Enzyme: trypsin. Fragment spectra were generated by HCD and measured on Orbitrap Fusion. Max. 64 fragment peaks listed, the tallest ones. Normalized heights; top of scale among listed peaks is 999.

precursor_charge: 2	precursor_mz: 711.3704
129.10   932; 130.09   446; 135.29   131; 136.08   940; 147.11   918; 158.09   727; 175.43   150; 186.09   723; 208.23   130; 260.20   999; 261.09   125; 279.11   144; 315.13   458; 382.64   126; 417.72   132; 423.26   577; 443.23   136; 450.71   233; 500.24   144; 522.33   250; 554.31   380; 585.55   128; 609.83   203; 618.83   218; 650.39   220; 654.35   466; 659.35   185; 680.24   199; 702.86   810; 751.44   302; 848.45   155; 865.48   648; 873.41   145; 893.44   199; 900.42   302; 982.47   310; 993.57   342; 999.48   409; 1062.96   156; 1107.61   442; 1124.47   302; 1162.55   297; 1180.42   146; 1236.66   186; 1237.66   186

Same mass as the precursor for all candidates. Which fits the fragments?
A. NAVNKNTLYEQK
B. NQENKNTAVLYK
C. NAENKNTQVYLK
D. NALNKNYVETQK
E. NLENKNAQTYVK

Candidate C: NAENKNTQVYLK.

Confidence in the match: 99%
Identified fragments:
| m/z | ion |
|---|---|
| 129.10 | y1-18 |
| 130.09 | y1-17 |
| 136.08 | Y immonium |
| 147.11 | y1 |
| 158.09 | a2 |
| 186.09 | b2 |
| 260.20 | y2 |
| 315.13 | b3 |
| 423.26 | y3 |
| 443.23 | internal-AENK |
| 450.71 | b8^2+ |
| 500.24 | b9^2+ |
| 522.33 | y4 |
| 554.31 | y9^2+ |
| 609.83 | y10-18^2+ |
| 618.83 | y10^2+ |
| 650.39 | y5 |
| 654.35 | y11^2+ |
| 702.86 | precursor-17^2+ |
| 751.44 | y6 |
| 848.45 | y7-17 |
| 865.48 | y7 |
| 900.42 | b8 |
| 982.47 | b9-17 |
| 993.57 | y8 |
| 999.48 | b9 |
| 1107.61 | y9 |
| 1162.55 | b10 |
| 1236.66 | y10 |
| 1237.66 | y10 isotope |